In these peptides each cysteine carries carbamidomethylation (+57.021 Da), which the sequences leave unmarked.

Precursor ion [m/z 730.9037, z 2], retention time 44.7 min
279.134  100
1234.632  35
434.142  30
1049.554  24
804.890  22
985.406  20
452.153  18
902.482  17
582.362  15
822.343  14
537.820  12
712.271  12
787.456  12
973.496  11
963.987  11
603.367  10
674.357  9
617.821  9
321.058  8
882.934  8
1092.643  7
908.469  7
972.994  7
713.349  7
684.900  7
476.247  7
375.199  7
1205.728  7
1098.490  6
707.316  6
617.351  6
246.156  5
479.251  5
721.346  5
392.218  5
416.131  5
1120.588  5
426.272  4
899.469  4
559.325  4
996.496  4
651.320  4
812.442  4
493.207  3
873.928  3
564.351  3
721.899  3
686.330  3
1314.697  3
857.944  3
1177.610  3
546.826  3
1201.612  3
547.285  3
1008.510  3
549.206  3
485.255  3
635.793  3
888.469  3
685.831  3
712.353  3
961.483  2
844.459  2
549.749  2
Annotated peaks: 617.351 is y5 | 787.456 is y7 +GI | 902.482 is y8 +D | 1049.554 is y9 +F | 1120.588 is y10 +A | 1177.610 is y11 +G | 1234.632 is y12 +G | 617.821 is y12++ | 559.325 is b6 | 674.357 is b7 +D | 844.459 is b9 +GI | 973.496 is b10 +E | 1201.612 is b12 +EV | 1314.697 is b13 +I | 721.899 is precursor-H2O++
Potential peptides:
- ILGGAFDGIEEVIK | 99%
Modified residues: none | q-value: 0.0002 | From protein: ATP-dependent Clp protease ATP-binding subunit ClpX (clpX, P63789) | Location: 244-257 | Taxon: Staphylococcus aureus | Peptide ends: one end was not made by the enzyme

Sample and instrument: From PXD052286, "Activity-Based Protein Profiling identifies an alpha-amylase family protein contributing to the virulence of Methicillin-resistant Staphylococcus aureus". The material is from Staphylococcus aureus. The proteins underwent trypsin digestion. Mass spectrometer LTQ Orbitrap, fragmentation CID.